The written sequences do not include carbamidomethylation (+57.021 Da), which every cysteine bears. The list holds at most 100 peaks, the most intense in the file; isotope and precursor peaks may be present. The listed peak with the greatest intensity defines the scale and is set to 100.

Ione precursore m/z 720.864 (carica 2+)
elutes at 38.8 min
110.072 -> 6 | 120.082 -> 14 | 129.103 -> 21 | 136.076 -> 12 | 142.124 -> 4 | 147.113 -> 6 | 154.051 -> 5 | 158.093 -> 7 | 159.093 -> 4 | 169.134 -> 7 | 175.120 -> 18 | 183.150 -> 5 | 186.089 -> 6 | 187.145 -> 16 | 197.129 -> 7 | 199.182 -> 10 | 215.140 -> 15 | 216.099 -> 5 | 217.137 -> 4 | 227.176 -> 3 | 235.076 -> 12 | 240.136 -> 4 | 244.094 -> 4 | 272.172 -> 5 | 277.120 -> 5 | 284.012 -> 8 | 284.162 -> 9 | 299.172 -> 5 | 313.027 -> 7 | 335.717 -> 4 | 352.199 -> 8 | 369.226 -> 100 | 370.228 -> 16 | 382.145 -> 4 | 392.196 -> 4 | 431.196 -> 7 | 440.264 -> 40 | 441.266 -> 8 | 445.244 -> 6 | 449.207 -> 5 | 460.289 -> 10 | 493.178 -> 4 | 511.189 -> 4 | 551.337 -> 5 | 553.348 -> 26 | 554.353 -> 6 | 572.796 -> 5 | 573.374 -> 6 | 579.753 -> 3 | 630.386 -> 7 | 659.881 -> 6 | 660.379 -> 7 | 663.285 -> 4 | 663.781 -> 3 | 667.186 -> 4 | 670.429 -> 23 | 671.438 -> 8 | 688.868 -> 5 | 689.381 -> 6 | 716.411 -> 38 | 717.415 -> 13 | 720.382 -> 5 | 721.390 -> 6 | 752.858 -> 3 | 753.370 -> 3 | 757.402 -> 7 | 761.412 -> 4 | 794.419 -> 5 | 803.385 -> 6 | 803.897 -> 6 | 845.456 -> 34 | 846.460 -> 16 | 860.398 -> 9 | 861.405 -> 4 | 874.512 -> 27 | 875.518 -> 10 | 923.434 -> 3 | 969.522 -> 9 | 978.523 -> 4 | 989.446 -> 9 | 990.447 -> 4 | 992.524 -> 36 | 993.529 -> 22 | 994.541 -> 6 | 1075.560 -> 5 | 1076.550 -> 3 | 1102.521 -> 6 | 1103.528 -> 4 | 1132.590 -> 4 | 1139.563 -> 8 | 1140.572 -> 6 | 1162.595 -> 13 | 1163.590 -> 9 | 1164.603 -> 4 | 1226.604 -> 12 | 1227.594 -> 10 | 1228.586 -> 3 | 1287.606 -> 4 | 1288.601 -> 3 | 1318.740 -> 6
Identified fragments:
- y3, 369.226
- y4, 440.264
- y6, 716.411
- y8, 992.524
- y7, 845.456
- y5, 553.348
- y8 isotope, 993.529
- y1, 175.120
- a2, 187.145
- y7 isotope, 846.460
- y3 isotope, 370.228
- b2, 215.140
- F immonium, 120.082
- y10-CH4SO, 1162.595
- y6 isotope, 717.415
- Y immonium, 136.076
- y10, 1226.604
- internal SM(+15.99), 235.076
- y10-CH4SO isotope, 1163.590
- b3-H2O, 284.162
- y4 isotope, 441.266
- y9, 1139.563
- y3-NH3, 352.199
- b2-H2O, 197.129
- y1-NH3, 158.093
- b4-H2O, 431.196
- y5 isotope, 554.353
- internal YLAP, 445.244
- y9 isotope, 1140.572
- y8 2nd isotope, 994.541
- parent-CH4SO^2, 688.868
- y9-CH4SO, 1075.560
- internal FE, 277.120
- y2, 272.172
- b4, 449.207
- internal SM(+15.99)F, 382.145
- internal SM(+15.99)FE, 511.189
- y10-CH4SO 2nd isotope, 1164.603
Top candidate: LTSM(+15.99)FEYLAPPR
ID confidence: confident, 99%
Alternatives: none
PTMs: oxidation on M4
Chemical formula: C66H101N15O19S
Explained intensity: 60%
Bonds covered: 10 of 11
Organism: Homo sapiens
Neutral mass: 1439.713 Da
Residues whose order the peaks leave open: L1-T2

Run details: Organism of origin: Homo sapiens. Dissociation method: HCD.